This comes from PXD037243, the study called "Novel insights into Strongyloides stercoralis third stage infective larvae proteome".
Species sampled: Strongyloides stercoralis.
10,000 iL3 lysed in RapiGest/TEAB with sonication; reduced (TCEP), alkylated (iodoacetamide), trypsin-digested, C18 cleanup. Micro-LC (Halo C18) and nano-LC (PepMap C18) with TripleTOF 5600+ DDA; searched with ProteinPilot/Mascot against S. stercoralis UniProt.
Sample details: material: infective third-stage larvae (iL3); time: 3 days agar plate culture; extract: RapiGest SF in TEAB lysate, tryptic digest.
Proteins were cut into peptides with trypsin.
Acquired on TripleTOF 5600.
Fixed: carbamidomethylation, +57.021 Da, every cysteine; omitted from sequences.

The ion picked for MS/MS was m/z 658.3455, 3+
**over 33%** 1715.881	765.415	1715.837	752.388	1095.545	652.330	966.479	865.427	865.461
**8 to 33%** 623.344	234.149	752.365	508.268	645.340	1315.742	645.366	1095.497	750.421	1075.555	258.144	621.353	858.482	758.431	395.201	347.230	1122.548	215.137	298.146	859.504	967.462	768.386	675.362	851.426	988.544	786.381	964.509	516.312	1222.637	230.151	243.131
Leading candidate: SGIPPAEIIEDVEEFLSK
Confidence: almost certain, 99%
Molecular formula: C89H141N19O31 | Calculated mass: 1972.0041 Da | Mass error: +5.4 ppm | Cleavages seen: 9 of 17 | Precursor neutral mass: 1972.015 Da | Residues whose order the peaks leave open: S1-I3, P4-E7, I9-E10, E14-F15, S17-K18
Matched peaks: y15 = 1715.881, b8 = 765.415, y6 = 752.388, b7 = 652.330, y8 = 966.479, y5 = 623.344, y2 = 234.149, b3 = 258.144, y3 = 347.230, b11 = 1122.548, a3 = 230.151